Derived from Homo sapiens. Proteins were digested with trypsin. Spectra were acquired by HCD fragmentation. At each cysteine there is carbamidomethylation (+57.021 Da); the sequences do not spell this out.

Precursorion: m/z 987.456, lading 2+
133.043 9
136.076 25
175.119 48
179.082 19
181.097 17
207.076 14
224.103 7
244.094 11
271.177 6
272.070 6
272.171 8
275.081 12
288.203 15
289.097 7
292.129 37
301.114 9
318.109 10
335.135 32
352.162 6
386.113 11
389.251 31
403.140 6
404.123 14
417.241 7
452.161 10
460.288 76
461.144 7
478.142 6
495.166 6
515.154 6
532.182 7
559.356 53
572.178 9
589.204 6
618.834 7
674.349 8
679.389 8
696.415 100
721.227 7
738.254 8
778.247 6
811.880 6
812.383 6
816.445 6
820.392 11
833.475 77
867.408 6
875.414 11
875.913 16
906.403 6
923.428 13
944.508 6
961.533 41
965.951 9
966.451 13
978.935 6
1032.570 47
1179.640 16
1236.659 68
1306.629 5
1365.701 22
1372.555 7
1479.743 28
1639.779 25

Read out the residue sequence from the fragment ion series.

The neutral mass is 1972.897 Da for the 2+ precursor at m/z 987.456.

y series | from C-terminus | start H2O + H+ (19.018):
y1 175.119: +156.101 = R
y2 288.203: +113.084 = L/I
y3 389.251: +101.048 = T
y4 460.288: +71.037 = A
y5 559.356: +99.068 = V
y6 696.415: +137.059 = H
y7 833.475: +137.060 = H
y8 961.533: +128.058 = Q
y9 1032.570: +71.037 = A
y10 1179.640: +147.070 = F
y11 1236.659: +57.019 = G
y12 1365.701: +129.042 = E
y13 1479.743: +114.042 = N
y14 1639.779: +160.036 = C(+57.02)
From the last y ion to the intact peptide (MH+): 334.13 = a gap of unknown composition

Reading from the N-terminal end, the b series starts at a proton (1.007):
b1 207.076: +206.069 = Y with the terminal +43.01
b2 335.135: +128.059 = Q
b3 495.166: +160.031 = C(+57.02)
b5 738.254: +243.088 = a mass that would fit D + Q, or E + N, or G + W

This spectrum was matched to [Carbamyl]-YQCNEGFAQHHVATIR, which has a computed mass of 1972.896 Da. The mass differences alone cannot distinguish L from I.

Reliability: 99%
Ion assignments: y6 = 696.415, y7 = 833.475, y4 = 460.288, y11 = 1236.659, y5 = 559.356, y1 = 175.119, y9 = 1032.570, y8 = 961.533, b2 = 335.135, y3 = 389.251, y13 = 1479.743, y14 = 1639.779, imm. Y = 136.076, y12 = 1365.701, a1 = 179.082, y15-NH3^2 = 875.913, y10 = 1179.640, y2 = 288.203, b1 = 207.076, internal CNE = 404.123, internal CN = 275.081, internal CNE-H2O = 386.113, y15-H2O^2 = 875.414, internal NE = 244.094, y14^2 = 820.392, b2-NH3 = 318.109, internal NEG = 301.114, imm. C(cam) = 133.043, y6-NH3 = 679.389, y12-H2O^2 = 674.349, b5 = 738.254, internal QC = 289.097, internal QCNE = 532.182, b5-NH3 = 721.227, y11^2 = 618.834, internal CNEG = 461.144, y2-NH3 = 271.177, b6-NH3 = 778.247, y8-NH3 = 944.508, internal QCN = 403.140, y14-NH3^2 iso1 = 812.383, b3-NH3 = 478.142, b3 = 495.166, prec-NH3^2 = 978.935, y7-NH3 = 816.445, y14-NH3^2 = 811.880